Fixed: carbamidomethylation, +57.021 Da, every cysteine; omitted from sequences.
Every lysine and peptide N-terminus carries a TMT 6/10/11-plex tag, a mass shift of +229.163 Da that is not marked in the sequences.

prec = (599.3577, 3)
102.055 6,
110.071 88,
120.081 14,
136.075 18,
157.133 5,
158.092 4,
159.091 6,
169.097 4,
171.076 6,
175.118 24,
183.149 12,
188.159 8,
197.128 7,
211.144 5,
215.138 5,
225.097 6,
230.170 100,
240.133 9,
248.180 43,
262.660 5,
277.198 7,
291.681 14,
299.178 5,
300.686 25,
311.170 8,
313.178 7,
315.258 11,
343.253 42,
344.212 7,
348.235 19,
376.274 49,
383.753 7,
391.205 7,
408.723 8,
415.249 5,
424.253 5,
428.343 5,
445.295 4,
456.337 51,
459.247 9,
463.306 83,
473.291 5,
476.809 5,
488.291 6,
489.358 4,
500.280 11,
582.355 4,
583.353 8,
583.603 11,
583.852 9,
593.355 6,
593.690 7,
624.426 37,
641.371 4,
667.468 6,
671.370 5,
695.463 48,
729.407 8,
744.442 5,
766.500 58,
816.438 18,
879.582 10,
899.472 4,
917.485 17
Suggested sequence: LLPAAALTSEHSK
Confidence: high
Elemental formula: C75[13C]8H140N18[15N]2O23
Precursor mass error: -5.4 ppm
Share of listed intensity explained: 74%
Bonds covered: 11 of 12
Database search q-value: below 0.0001
Organism: Mus musculus
Assignments: y1 +K (376.274), y2 +S (463.306), y3 2+ +H (300.686), y4 +E (729.407), y5 +S (816.438), y5 2+ (408.723), y6 +T (917.485), y6 2+ (459.247), b1 +L (343.253), b2 +L (456.337), b4 +PA (624.426), b5 +A (695.463), b6 +A (766.500), b7 +L (879.582), y2-H2O (445.295), y3-H2O (582.355), y3-H2O 2+ (291.681), y6-H2O (899.472), a1 (315.258), a2 (428.343), a5 (667.468), p-H2O 3+ (593.355), int PA (169.097), int LP-CO (183.149), int LT-H2O (197.128), int LP (211.144), int LT (215.138), int HS (225.097), int PAA (240.133), int PAAA (311.170), int PAAAL (424.253), immonium E (102.055), immonium H (110.071), tag ion (230.170), p-H2O 3+ M+1 (593.690)

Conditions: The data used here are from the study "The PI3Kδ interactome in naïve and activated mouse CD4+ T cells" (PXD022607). Source organism: Mus musculus. Sample details: material: CD4+ T cell blasts; extract: streptavidin affinity purification; mixed: p110δ-AviTag vs control pull-down, unstimulated vs TCR-stimulated. Protease for the digest: trypsin. Mass spectrometer Q Exactive Plus, fragmentation HCD.